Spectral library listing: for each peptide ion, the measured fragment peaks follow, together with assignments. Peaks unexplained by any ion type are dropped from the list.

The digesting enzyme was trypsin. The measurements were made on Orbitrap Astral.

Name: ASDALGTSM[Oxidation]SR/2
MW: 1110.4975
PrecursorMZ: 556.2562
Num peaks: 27
131.081 10 a2
141.066 10 b2-H2O
157.134 5 int. AL-CO
159.076 20 b2
175.119 7 y1
185.128 5 int. AL
187.071 8 int. DA
256.093 32 b3-H2O
274.103 78 b3
300.155 8 int. DAL
317.145 15 a4
327.130 6 b4-H2O
345.140 39 b4
387.187 11 int. SDAL
430.229 13 a5
432.220 9 y4-CH4SO
440.214 5 b5-H2O
458.224 10 b5
496.218 9 y4
533.266 6 y5-CH4SO
590.289 48 y6-CH4SO
597.265 10 y5
636.276 8 y6-H2O
654.287 100 y6
703.373 17 y7-CH4SO
767.371 26 y7
838.407 6 y8
Conf.: 99%

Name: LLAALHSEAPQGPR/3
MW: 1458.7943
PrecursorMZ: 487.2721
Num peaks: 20
110.071 28 Imm-H
185.128 8 int. LA
199.180 100 a2
227.175 35 b2
251.150 11 int. LH
256.165 10 int. LAA
393.225 12 int. AALH
480.736 16 y9-H2O(2+)
489.740 64 y9(2+)
546.282 12 y10(2+)
554.304 26 y5
572.796 8 y11-H2O(2+)
581.801 14 y11(2+)
608.316 17 y6-NH3
617.319 95 y12(2+)
625.341 21 y6
673.861 33 y13(2+)
754.384 27 y7
841.416 72 y8
978.475 21 y9
Conf.: 99%